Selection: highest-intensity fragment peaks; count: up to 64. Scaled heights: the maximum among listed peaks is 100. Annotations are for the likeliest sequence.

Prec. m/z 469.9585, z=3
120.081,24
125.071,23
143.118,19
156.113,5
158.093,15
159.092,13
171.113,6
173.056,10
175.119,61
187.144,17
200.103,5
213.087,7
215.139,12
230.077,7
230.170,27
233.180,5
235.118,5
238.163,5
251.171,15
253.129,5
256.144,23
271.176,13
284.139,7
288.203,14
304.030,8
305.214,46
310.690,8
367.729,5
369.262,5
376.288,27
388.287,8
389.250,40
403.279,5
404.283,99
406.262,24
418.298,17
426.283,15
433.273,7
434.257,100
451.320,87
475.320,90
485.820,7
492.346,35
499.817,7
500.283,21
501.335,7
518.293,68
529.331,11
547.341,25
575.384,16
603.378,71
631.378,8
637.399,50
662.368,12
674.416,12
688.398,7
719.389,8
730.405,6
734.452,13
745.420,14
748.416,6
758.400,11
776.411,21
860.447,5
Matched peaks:
imm. W 159.092
tag ion 305.214
y2-NH3++ 310.690
y3++ 367.729
a1+ 376.288
b1+ 404.283
y1+ 451.320
b2+ 475.320
a3+ 575.384
b3+ 603.378
y2+ 637.399
b4+ 674.416
y3+ 734.452
Candidate peptides: {"[TMTpro]-VAQAPWK[TMTpro]": "high, 99%"}
Calculated mass: 1406.8531 Da; Matched intensity: 39%; Backbone bonds with an ion: 6 of 6; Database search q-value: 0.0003; Source protein: Carbamoyl-phosphate synthase [ammonia], mitochondrial (Cps1, P07756); Protein positions: 1101-1107; Neutral mass: 1406.854 Da; Residues the ladder does not order: none
Probably co-isolated: [TMTpro]-EIDGGLETIR (3+, m/z 469.60): y1+ 175.119, y2+ 288.203, y3+ 389.250, y4+ 518.293, b2+ 547.341, y5+ 631.378, b3+ 662.368, y6+ 688.398, b4+ 719.389, y7+ 745.420, b5+ 776.411, y8+ 860.447

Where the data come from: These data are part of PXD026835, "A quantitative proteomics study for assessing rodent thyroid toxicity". Sample organism: Rattus norvegicus. Tissue lysed in RIPA buffer with inhibitors; SP3 digestion with trypsin; TMTpro 16-plex labelling; two fractions; nano-LC (UltiMate 3000, NanoMate ESI) on Q Exactive HF, top-15 data-dependent acquisition. Sample conditions: strain: Wistar (RjHan:WI), male; material: liver; fraction: 2. Peptides were generated by digestion with trypsin. MS instrument: Q Exactive HF | fragmentation: HCD.